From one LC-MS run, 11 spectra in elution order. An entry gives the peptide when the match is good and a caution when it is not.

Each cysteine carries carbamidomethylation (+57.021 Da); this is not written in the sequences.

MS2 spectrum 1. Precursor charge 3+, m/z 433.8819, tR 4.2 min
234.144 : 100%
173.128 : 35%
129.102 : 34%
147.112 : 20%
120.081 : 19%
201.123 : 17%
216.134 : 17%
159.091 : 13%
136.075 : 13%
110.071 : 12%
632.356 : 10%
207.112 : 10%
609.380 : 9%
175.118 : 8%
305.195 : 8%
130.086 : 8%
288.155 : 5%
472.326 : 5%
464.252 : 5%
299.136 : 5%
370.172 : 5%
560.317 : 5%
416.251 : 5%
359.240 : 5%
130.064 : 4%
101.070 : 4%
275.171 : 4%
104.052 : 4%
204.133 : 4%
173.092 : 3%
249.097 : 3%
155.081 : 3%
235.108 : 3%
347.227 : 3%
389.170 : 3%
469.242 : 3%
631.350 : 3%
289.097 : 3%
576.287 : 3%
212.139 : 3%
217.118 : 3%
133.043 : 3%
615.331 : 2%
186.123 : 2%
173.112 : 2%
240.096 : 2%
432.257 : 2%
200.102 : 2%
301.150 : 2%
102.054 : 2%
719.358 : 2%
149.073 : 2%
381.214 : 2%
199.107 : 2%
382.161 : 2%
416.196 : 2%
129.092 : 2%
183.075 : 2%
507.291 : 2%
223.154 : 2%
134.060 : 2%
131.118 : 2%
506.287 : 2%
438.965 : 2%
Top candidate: unknown

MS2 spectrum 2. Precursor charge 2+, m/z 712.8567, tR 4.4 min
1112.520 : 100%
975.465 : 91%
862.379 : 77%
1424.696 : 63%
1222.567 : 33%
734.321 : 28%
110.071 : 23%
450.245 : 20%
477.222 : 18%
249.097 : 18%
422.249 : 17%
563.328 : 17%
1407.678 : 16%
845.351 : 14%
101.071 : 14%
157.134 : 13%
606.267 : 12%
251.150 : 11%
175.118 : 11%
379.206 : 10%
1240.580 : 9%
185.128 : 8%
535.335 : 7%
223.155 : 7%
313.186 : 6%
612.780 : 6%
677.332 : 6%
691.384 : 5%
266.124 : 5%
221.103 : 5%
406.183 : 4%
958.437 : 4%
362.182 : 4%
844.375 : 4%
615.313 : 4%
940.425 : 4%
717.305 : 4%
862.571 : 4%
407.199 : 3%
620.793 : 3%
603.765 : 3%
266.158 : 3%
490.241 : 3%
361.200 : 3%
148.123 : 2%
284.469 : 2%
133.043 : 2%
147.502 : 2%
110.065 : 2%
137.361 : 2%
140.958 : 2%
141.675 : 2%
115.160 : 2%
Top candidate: ALQHLQQEACAR
How sure: very strong, 99%
Monoisotopic mass: 1423.6990 Da
Intensity explained: 87%
Residues whose order the peaks leave open: C10-A11
Peaks accounted for: 101.071 is immonium Q | 110.071 is immonium H | 133.043 is immonium C(cam) | 157.134 is a2+ | 175.118 is y1+ | 185.128 is b2+ | 223.155 is internal HL-CO | 251.150 is internal HL | 266.124 is internal QH | 313.186 is b3+ | 379.206 is internal LQH | 406.183 is y3+ | 422.249 is a4+ | 450.245 is b4+ | 477.222 is y4+ | 535.335 is a5+ | 563.328 is b5+ | 606.267 is y5+ | 620.793 is y10++ | 677.332 is y11++ | 691.384 is b6+ | 734.321 is y6+ | 844.375 is y7-H2O+ | 845.351 is y7-NH3+ | 862.379 is y7+ | 958.437 is y8-NH3+ | 975.465 is y8+ | 1112.520 is y9+ | 1222.567 is y10-H2O+ | 1240.580 is y10+ | 1424.696 is precursor+

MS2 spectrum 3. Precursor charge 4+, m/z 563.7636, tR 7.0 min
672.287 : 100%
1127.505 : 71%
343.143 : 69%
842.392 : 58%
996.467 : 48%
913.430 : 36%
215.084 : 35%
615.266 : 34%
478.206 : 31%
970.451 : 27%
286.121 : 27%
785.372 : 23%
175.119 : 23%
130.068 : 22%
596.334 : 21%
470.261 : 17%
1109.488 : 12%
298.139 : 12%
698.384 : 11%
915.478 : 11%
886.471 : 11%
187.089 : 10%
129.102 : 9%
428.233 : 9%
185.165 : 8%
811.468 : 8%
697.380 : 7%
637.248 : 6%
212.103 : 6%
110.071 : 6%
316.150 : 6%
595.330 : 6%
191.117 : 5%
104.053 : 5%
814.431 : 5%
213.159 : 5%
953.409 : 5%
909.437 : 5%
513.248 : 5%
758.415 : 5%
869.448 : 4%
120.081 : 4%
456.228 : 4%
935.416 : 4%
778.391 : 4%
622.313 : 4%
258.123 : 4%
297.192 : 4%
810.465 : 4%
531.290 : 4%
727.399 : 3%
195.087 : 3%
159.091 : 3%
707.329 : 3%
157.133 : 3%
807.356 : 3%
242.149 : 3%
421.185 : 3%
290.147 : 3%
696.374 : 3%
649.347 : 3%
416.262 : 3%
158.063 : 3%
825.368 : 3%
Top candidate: unknown

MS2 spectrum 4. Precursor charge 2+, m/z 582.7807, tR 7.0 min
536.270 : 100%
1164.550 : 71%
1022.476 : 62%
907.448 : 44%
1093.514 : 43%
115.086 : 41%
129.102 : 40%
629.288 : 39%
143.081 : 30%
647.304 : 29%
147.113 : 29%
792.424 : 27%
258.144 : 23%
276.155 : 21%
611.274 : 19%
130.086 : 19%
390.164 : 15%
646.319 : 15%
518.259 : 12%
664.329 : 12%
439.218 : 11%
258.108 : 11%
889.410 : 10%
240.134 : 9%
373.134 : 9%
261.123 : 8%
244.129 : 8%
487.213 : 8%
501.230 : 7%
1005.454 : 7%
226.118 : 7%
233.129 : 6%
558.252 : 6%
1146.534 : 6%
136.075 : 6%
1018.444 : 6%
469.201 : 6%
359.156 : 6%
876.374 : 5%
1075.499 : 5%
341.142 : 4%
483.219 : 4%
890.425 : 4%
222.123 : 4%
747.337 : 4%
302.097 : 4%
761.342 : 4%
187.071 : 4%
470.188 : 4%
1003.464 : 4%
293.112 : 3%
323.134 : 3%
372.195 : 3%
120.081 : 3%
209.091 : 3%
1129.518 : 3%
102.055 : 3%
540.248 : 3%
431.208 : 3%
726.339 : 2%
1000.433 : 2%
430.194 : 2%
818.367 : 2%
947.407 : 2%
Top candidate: FGEALQDQEK
How sure: weak, 50%
Peaks accounted for: 102.055 is immonium E | 120.081 is immonium F | 129.102 is y1-H2O+ | 130.086 is y1-NH3+ | 147.113 is y1+ | 258.108 is internal GEA | 258.144 is y2-H2O+ | 276.155 is y2+ | 373.134 is internal DQE | 501.230 is y4-H2O+ | 518.259 is b5+ | 629.288 is b6-NH3+ | 646.319 is b6+ | 647.304 is y5+ | 761.342 is b7+ | 889.410 is b8+ | 1000.433 is b9-H2O+ | 1018.444 is b9+ | 1164.550 is precursor+

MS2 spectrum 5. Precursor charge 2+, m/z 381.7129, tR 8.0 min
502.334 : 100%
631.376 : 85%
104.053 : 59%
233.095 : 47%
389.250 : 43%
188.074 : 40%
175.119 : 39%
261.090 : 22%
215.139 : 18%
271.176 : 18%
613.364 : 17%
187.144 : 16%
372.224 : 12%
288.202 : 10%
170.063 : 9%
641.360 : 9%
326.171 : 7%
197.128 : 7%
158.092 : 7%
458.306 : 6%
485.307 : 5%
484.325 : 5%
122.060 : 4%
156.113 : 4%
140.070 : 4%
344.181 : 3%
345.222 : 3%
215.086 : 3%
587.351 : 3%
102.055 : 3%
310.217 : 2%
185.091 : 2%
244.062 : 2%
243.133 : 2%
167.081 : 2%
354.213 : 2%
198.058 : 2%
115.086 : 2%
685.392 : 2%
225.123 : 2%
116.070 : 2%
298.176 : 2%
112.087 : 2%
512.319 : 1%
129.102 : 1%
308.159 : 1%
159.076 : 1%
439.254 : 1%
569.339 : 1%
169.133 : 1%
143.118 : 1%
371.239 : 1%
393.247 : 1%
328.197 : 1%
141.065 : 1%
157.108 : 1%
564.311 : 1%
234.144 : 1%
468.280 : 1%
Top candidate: MELGKGK
How sure: weak, 40%
Peaks accounted for: 102.055 is immonium E | 104.053 is immonium M | 129.102 is y1-H2O+ | 215.139 is internal EL-CO | 225.123 is internal EL-H2O | 233.095 is a2+ | 243.133 is internal EL | 261.090 is b2+ | 371.239 is y4-H2O+ | 372.224 is y4-NH3+ | 389.250 is y4+ | 485.307 is y5-NH3+ | 502.334 is y5+ | 613.364 is y6-H2O+ | 631.376 is y6+

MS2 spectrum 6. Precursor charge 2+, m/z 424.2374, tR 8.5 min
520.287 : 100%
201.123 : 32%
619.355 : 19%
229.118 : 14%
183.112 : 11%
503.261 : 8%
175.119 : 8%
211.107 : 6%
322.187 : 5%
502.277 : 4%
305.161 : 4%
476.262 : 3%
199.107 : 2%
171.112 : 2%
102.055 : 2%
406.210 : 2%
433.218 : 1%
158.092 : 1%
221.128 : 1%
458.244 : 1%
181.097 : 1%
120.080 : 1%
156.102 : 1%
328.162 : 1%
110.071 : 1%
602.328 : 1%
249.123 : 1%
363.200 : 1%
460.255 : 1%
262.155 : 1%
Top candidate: EVVPTFR
How sure: weak, 60%
Peaks accounted for: 102.055 is a1+ | 120.080 is immonium F | 158.092 is y1-NH3+ | 171.112 is internal PT-CO | 175.119 is y1+ | 181.097 is internal PT-H2O | 199.107 is internal PT | 201.123 is a2+ | 211.107 is b2-H2O+ | 221.128 is internal TF-CO | 229.118 is b2+ | 249.123 is internal TF | 305.161 is y2-NH3+ | 322.187 is y2+ | 406.210 is y3-NH3+ | 502.277 is y4-H2O+ | 503.261 is y4-NH3+ | 520.287 is y4+ | 602.328 is y5-NH3+ | 619.355 is y5+

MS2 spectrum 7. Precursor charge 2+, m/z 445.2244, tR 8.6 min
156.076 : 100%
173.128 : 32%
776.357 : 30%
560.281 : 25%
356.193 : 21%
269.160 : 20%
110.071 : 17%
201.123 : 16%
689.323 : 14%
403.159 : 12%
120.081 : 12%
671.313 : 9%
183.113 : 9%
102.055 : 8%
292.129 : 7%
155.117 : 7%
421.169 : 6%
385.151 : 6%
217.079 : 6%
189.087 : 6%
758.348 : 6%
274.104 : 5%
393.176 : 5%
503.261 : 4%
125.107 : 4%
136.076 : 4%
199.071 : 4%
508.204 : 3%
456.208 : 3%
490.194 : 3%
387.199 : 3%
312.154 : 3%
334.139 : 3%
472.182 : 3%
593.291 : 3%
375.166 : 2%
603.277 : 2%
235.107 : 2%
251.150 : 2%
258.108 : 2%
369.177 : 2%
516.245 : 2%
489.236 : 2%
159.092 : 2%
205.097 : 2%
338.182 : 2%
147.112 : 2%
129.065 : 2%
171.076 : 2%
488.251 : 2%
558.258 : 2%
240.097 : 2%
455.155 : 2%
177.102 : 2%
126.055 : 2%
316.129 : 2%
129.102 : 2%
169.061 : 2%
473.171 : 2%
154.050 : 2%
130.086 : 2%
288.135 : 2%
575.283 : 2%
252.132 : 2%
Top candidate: no reliable match

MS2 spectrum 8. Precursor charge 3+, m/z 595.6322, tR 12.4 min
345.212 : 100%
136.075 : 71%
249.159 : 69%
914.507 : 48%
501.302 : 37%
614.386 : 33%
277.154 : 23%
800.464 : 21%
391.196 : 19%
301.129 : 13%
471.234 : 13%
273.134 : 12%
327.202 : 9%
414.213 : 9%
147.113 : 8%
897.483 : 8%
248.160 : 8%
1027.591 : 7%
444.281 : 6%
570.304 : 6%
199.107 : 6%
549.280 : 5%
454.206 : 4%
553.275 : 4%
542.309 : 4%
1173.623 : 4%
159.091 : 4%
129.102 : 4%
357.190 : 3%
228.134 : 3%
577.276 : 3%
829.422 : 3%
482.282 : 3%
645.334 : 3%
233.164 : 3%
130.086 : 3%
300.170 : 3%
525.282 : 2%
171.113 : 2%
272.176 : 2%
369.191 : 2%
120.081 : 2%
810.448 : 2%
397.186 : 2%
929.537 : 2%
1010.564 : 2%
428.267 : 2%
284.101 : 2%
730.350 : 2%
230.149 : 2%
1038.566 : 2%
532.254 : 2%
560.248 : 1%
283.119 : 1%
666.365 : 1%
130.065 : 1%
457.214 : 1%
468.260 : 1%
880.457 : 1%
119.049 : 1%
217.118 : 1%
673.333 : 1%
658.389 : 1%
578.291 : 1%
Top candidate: none found

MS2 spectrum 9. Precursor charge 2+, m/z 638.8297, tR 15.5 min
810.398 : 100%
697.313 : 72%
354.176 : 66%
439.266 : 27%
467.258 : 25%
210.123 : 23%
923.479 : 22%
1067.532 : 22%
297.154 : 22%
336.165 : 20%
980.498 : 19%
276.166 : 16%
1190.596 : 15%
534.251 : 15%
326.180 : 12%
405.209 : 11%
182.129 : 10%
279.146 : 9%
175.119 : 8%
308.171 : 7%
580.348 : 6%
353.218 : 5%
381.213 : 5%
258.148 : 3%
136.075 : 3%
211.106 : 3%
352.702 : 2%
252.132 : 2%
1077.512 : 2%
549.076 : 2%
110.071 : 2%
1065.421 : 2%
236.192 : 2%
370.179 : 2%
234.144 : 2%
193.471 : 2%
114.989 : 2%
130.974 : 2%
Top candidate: unassigned

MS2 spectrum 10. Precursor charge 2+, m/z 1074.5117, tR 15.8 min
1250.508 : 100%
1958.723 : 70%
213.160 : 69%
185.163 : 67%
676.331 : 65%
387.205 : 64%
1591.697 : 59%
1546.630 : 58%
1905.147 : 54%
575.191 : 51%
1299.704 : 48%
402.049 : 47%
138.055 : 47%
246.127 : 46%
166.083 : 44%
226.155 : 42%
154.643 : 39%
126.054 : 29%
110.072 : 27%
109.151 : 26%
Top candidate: IVEGICLLSGDDAEWDDLK
How sure: weak, 60%
Peaks accounted for: 185.163 is a2+ | 213.160 is b2+ | 387.205 is internal ICL | 676.331 is y5+ | 1250.508 is y11+

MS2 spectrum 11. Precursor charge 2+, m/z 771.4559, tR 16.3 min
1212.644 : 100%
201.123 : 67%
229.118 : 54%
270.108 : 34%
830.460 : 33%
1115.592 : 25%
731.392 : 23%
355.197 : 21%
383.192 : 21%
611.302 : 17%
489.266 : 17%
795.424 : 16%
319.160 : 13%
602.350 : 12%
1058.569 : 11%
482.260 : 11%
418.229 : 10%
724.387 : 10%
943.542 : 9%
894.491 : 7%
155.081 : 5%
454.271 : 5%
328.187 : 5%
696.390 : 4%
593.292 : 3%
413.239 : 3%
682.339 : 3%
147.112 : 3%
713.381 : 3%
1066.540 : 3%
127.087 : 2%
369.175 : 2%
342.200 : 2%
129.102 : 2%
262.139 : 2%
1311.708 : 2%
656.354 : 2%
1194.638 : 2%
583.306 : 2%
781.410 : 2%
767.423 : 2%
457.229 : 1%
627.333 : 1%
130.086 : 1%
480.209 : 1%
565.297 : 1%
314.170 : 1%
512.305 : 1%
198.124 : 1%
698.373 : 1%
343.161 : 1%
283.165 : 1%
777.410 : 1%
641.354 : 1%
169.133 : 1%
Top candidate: none found

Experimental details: The proteins underwent trypsin digestion. The measurements were made on Orbitrap Fusion Lumos.